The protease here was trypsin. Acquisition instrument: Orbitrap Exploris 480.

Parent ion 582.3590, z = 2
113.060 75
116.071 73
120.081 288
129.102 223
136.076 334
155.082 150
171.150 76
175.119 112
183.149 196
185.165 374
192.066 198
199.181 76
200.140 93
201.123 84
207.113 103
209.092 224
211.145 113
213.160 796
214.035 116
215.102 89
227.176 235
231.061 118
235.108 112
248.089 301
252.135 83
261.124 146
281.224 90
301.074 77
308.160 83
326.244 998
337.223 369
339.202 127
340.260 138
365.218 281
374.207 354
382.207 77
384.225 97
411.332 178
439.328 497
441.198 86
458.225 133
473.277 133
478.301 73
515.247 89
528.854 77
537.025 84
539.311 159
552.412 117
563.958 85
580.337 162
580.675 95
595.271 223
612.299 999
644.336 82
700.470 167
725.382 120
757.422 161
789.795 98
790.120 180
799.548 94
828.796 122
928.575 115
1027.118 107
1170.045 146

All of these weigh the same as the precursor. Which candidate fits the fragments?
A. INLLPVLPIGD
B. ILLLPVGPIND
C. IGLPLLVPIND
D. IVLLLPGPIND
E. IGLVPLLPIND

Best fit: D

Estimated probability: 0.90
Fragment matches:
y(6): 612.299
b(3): 326.244
b(2): 213.160
b(4): 439.328
a(2): 185.165
y(2): 248.089
internal LPGP: 365.218
internal LL: 227.176
y(6)-NH3: 595.271
internal LP-CO: 183.149
a(4): 411.332
internal PG: 155.082
internal LLL: 340.260
y(4): 458.225
y(7): 725.382
y(2)-NH3: 231.061
b(5): 552.412
internal LP: 211.145
y(5): 515.247
y(4)-NH3: 441.198
internal PGP: 252.135
internal GPIN: 382.207
internal LL-CO: 199.181